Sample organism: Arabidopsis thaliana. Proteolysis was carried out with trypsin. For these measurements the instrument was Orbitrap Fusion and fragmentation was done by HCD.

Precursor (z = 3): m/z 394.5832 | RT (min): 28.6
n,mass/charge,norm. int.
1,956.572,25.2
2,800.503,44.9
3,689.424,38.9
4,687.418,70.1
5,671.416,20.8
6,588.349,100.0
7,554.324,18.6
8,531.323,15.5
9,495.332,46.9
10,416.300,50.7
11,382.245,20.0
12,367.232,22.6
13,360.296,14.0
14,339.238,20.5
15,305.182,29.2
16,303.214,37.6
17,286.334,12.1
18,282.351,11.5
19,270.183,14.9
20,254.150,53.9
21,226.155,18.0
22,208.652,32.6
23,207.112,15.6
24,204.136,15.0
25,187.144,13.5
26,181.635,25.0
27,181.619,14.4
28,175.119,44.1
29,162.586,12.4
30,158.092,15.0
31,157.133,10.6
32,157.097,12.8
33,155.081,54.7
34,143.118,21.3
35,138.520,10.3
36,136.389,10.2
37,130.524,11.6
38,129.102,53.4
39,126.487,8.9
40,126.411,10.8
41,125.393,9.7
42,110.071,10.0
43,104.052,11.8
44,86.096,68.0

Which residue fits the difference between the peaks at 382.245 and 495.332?
Observed difference: 113.087. Matching residue: leucine or isoleucine (L/I). Residue mass: 113.084.

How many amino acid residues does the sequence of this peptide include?
It contains 11 residues.

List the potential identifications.
KPGVLVGDLKR
Probability correct: 99%

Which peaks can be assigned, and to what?
86.096 -> imm(L/I), 129.102 -> internal-GV-CO, 155.081 -> internal-PG, 157.097 -> internal-GV, 158.092 -> y1-NH3, 175.119 -> y1, 208.652 -> y3++, 226.155 -> b2, 254.150 -> internal-PGV, 270.183 -> internal-GVL, 303.214 -> y2, 367.232 -> internal-PGVL, 382.245 -> b4, 416.300 -> y3, 495.332 -> b5, 531.323 -> y4, 588.349 -> y5, 687.418 -> y6, 800.503 -> y7, 956.572 -> y9

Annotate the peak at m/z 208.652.
Assignment for m/z 208.652: y3++, i.e. the last 3 residues (LKR), charge 2+.

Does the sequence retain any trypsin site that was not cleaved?
1, namely after K10.

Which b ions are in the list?
b2, b4 and b5.